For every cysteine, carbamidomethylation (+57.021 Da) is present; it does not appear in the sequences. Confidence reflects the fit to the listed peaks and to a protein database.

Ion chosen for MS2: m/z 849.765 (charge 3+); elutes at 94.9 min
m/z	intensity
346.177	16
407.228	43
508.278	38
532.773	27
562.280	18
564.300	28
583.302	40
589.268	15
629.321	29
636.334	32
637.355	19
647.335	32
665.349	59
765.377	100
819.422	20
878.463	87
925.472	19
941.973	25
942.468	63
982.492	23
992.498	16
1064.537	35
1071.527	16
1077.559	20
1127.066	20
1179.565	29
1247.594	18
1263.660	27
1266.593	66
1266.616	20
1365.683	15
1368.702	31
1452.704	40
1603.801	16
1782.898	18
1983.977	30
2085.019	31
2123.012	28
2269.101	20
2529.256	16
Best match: YLSVTTPYGISVSDWIEQTYPK
Estimated confidence: very high
Alternative assignments: n/a
PTMs: none | Molecular formula: C119H175N25O37 | Explained intensity: 77% | Bond coverage: 15 of 21 | Precursor neutral mass: 2546.273 Da | Specificity: one end was not made by the enzyme | Order not shown by the fragments: Y1-V4, P7-Y8, Y20-K22
Assigned peaks: 346.18 -> b3-18, 407.23 -> y3, 508.28 -> y4, 532.77 -> y8^2+, 564.30 -> b5, 636.33 -> y5, 637.36 -> a6, 647.34 -> b6-18, 665.35 -> b6, 765.38 -> y6, 878.46 -> y7, 925.47 -> b8, 941.97 -> y16^2+, 982.49 -> b9, 992.50 -> y17^2+, 1064.54 -> y8, 1077.56 -> b10-18, 1127.07 -> y20-18^2+, 1179.57 -> y9, 1263.66 -> b12-18, 1266.59 -> y10, 1365.68 -> y11, 1368.70 -> b13, 1452.70 -> y12, 1782.90 -> b16, 1983.98 -> y17, 2085.02 -> y18, 2123.01 -> b19-18

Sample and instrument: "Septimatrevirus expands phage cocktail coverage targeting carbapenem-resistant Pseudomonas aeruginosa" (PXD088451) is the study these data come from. Digested with trypsin. Acquisition instrument: timsTOF HT.